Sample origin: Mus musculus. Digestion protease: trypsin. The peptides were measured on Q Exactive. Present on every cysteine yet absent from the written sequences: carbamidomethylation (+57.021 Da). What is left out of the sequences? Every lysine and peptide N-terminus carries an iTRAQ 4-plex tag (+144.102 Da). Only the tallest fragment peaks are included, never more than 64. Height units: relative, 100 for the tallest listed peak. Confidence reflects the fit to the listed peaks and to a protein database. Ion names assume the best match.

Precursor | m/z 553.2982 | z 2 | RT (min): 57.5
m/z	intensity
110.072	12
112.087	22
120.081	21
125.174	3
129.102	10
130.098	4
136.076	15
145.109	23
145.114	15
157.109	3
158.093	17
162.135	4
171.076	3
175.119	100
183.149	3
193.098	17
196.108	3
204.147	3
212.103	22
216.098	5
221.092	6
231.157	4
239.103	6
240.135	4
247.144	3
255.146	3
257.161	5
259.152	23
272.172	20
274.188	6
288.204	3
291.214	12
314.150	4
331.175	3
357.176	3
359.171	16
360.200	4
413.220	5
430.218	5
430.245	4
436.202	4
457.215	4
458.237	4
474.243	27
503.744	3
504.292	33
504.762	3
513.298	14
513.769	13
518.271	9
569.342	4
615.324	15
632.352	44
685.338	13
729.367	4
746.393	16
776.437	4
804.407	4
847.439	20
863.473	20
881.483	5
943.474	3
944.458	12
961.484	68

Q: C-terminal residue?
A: Residue: arginine (R).

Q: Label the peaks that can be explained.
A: 175.119 y1; 274.188 y2; 632.352 y5; 746.393 y6; 847.439 y7; 259.152 b1; 360.200 b2; 474.243 b3; 685.338 b5; 157.109 y1-H2O; 158.093 y1-NH3; 257.161 y2-NH3; 518.271 y4-NH3; 615.324 y5-NH3; 729.367 y6-NH3; 457.215 b3-NH3; 231.157 a1; 212.103 internal-NP; 216.098 internal-TN; 247.144 internal-FV; 359.171 internal-PNF; 458.237 internal-PNFV; 112.087 Imm-R-NH3; 120.081 Imm-F; 145.109 intact tag

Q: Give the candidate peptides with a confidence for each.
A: NTNPNFVR
Reliability: very high

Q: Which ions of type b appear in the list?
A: b1, b2, b3 and b5.

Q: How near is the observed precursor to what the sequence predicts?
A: Calc. m/z 553.2972, error +1.9 ppm.

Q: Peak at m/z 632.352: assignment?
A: mz=632.352; ion=y5; description=the last 5 residues (PNFVR), charge 1+